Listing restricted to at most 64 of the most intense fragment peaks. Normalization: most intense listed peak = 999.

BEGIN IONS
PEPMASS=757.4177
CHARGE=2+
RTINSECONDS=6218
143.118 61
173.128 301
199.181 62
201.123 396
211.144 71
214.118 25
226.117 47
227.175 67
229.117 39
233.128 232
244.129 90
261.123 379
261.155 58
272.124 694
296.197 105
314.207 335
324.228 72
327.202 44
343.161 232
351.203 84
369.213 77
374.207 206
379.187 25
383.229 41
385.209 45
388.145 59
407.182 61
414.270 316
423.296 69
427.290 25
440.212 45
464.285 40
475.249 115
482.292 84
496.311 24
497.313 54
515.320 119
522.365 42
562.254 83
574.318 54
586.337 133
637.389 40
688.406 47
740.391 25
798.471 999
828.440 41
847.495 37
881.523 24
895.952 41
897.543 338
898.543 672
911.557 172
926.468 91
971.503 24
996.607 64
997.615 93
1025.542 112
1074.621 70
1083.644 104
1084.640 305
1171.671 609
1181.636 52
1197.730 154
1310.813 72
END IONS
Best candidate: [Carbamyl]-DLAPYLPSVTPGLK (almost certain, 99%)
Chemical formula: C70H112N16O21
Calculated mass: 1512.8188 Da
Error: +1.4 ppm
Neutral mass: 1512.821 Da
Stretches of unproven order: D1-L2, P7-V9, P11-K14
Peak assignments: a2 = 244.129, b2 = 272.124, b3 = 343.161, TPGL internal = 369.213, PYL internal = 374.207, PSVT internal = 385.209, y4 = 414.270, b4 = 440.212, y5 = 515.320, y11++ = 586.337, y8 = 798.471, y9 = 911.557, y10 = 1074.621, y11 = 1171.671

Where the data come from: The sample was obtained from Homo sapiens. Conditions of this sample: strain: NB4; material: cells; medium: RPMI-1640; method: label-free nanoLC-MS/MS, Q Exactive, Top10 HCD. Digestion: trypsin. Fragmentation by HCD.